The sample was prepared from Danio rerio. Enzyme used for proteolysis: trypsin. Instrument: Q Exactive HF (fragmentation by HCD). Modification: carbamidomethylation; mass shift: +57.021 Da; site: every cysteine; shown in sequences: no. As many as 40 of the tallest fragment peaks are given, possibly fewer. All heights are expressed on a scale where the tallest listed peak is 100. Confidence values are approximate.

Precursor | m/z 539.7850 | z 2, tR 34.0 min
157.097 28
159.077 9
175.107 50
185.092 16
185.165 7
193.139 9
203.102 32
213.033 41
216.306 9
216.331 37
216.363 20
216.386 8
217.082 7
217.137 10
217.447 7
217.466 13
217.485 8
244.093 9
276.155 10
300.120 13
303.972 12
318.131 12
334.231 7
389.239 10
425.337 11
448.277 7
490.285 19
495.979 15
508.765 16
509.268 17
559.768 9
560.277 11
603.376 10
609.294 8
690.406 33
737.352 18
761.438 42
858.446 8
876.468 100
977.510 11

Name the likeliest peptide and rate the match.
  TTDASLTLEK	99%

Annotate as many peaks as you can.
internal AS (159.08), a2 (175.11), b2-H2O (185.09), b2 (203.10), internal TD (217.08), y2 (276.16), b3-H2O (300.12), b3 (318.13), y3 (389.24), y4 (490.29), y5 (603.38), y6 (690.41), y7 (761.44), y8-H2O (858.45), y8 (876.47), y9 (977.51)

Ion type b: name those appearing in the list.
b2 and b3.

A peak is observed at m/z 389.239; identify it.
At m/z 389.239 the ion is y3, which denotes the last 3 residues (LEK), charge 1+.

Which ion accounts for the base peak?
The annotation at m/z 876.468 is y8, which stands for the last 8 residues (DASLTLEK), charge 1+.

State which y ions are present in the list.
y2, y3, y4, y5, y6, y7, y8 and y9.